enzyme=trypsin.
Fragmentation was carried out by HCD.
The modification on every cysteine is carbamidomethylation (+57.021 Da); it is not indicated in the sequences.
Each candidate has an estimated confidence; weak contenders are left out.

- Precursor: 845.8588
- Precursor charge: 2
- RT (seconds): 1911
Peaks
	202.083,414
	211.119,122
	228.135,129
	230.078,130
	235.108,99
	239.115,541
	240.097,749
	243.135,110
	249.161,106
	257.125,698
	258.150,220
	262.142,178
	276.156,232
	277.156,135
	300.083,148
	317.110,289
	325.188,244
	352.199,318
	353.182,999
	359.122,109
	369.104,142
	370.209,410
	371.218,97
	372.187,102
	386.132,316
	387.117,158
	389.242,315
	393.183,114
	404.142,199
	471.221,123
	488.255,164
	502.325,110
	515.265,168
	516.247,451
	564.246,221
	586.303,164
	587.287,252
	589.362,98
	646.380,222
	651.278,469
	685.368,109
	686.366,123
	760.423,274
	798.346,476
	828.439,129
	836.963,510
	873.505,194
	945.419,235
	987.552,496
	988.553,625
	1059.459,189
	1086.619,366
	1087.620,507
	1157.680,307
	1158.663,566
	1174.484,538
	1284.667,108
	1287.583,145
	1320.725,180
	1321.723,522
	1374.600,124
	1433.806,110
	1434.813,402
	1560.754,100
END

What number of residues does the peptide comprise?
Peptide length = 15 residues.

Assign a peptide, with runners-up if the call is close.
1) SNDSIDNFFSGNMDK - 99%

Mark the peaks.
202.083 = b2+; 262.142 = y2+; 300.083 = b3-NH3+; 317.110 = b3+; 386.132 = b4-H2O+; 387.117 = b4-NH3+; 393.183 = y3+; 404.142 = b4+; 564.246 = y5+; 651.278 = y6+; 798.346 = y7+; 945.419 = y8+; 1059.459 = y9+; 1174.484 = y10+; 1287.583 = y11+; 1374.600 = y12+
Further peaks fit a co-eluting peptide: QQLYAVNLNGSIIEK [z=2] - 257.125 = b2+; 276.156 = y2+; 370.209 = b3+; 389.242 = y3+; 502.325 = y4+; 646.380 = y6+; 760.423 = y7+; 873.505 = y8+; 987.552 = y9+; 1086.619 = y10+; 1320.725 = y12+; 1433.806 = y13+